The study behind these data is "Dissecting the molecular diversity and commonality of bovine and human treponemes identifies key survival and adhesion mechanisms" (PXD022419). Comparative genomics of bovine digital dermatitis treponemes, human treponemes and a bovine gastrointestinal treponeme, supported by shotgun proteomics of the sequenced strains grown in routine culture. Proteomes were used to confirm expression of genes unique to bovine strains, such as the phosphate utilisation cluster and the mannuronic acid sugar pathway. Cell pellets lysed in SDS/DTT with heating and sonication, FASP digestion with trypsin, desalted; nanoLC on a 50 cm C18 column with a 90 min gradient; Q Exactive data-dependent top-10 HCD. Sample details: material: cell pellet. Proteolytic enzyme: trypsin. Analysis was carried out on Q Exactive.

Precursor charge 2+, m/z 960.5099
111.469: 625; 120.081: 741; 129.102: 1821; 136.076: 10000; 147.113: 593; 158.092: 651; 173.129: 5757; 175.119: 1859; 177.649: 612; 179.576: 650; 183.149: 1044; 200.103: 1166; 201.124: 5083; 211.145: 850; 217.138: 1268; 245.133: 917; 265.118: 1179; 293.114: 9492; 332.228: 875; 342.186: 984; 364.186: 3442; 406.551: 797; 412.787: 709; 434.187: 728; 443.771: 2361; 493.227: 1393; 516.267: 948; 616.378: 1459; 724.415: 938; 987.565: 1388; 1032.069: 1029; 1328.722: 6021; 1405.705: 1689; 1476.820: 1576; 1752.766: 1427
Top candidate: SIYEVPLMLEEGNLGKK (prob. 99%)
Mods: none
Formula: C86H142N20O27S
Calculated monoisotopic mass: 1919.0074 Da
Explained intensity: 72%
Backbone bonds with an ion: 7 of 16
Protein match: CTP synthase (pyrG, A0AA87NRH1)
Location: 246-262
Measured neutral mass: 1919.005 Da
Order not fixed by the main ion series: S1-I2, P6-E11, G12-L14, G15-K16
Peak annotations:
111.469: 625 ?; 120.081: 741 ?; 129.102: 1821 y1-H2O; 136.076: 10000 imm Y; 147.113: 593 y1; 158.092: 651 ?; 173.129: 5757 a2; 175.119: 1859 ?; 177.649: 612 ?; 179.576: 650 ?; 183.149: 1044 internal PL-CO; 200.103: 1166 ?; 201.124: 5083 b2; 211.145: 850 internal PL; 217.138: 1268 internal LM-CO; 245.133: 917 internal LM; 265.118: 1179 internal YE-CO; 293.114: 9492 internal YE; 332.228: 875 y3; 342.186: 984 internal PLM; 364.186: 3442 b3; 406.551: 797 ?; 412.787: 709 ?; 434.187: 728 ?; 443.771: 2361 ?; 493.227: 1393 b4; 516.267: 948 ?; 616.378: 1459 y6; 724.415: 938 ?; 987.565: 1388 ?; 1032.069: 1029 ?; 1328.722: 6021 y12; 1405.705: 1689 ?; 1476.820: 1576 ?; 1752.766: 1427 ?